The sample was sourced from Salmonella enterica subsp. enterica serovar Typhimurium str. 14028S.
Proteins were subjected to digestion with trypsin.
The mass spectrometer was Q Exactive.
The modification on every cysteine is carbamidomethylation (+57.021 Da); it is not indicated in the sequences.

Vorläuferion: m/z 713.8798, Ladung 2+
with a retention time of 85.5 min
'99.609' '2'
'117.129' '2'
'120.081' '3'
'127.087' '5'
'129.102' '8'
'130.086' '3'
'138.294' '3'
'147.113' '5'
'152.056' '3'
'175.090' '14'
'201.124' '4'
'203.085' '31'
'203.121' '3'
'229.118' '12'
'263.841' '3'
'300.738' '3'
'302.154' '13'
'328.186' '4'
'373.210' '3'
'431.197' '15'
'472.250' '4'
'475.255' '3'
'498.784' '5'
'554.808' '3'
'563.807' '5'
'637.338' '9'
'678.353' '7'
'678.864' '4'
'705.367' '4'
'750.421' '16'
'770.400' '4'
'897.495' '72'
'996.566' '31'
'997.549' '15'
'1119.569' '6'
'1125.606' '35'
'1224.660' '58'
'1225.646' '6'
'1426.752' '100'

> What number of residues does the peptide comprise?
The peptide has 12 residues.

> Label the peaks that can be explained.
y1 147.113 | y5 637.338 | y6 750.421 | y7 897.495 | y8 996.566 | y8 2+ 498.784 | y9 1125.606 | y10 1224.660 | y11 2+ 678.353 | b2 203.085 | b3 302.154 | b4 431.197 | y1-H2O 129.102 | y1-NH3 130.086 | a2 175.090 | parent-NH3 2+ 705.367 | parent 1426.752 | int VE-CO 201.124 | int VE 229.118 | int VEV 328.186 | int VEVF 475.255 | F immonium 120.081

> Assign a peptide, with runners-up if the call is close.
1) AMVEVFLNRGYK, 99%

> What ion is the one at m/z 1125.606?
The peak at m/z 1125.606 comes from y9, that is, the last 9 residues (EVFLNRGYK), charge 1+.

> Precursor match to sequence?
The expected m/z is 713.8792, making the error +0.8 ppm.

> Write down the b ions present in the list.
b2, b3 and b4.

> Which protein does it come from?
Serine hydroxymethyltransferase (glyA, P0A2E1, Salmonella typhimurium), residues 297 to 308; it is shared, with other genes numbering 2.